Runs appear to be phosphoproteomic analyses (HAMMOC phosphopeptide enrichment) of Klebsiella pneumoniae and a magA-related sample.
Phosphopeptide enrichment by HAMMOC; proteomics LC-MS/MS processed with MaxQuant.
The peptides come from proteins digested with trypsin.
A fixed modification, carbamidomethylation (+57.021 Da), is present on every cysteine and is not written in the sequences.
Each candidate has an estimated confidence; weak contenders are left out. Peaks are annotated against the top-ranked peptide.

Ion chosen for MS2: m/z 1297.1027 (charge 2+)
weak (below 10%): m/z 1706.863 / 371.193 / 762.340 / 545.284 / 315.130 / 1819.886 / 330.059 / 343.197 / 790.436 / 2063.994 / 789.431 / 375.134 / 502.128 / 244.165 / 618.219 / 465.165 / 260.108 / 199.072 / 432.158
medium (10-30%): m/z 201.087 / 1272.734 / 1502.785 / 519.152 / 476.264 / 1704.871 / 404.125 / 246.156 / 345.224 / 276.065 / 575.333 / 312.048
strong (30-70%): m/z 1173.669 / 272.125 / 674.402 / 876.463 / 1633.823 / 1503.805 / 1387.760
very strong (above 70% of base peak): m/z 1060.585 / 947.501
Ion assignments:
b2	201.087
y2	246.156
VC internal	260.108
b3	272.125
CD internal	276.065
QDA internal	315.130
a4	343.197
y3	345.224
b4	371.193
VCD internal	375.134
CDQ internal	404.125
y4	476.264
CDQD internal	519.152
y5	575.333
y6	674.402
y7	789.431
y7+i	790.436
y8	876.463
y9	947.501
y10	1060.585
y11	1173.669
y12	1272.734
y13	1387.760
y14	1502.785
y15	1633.823
y16	1704.871
y17	1819.886
Leading candidate: AEAVCDQDAMDDVILASDVVMVAR [0.99]
Modified residues: only the fixed ones; Monoisotopic mass: 2592.1870 Da; Precursor mass error: +1.5 ppm; Intensity explained: 87%; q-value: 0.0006; Neutral mass: 2592.191 Da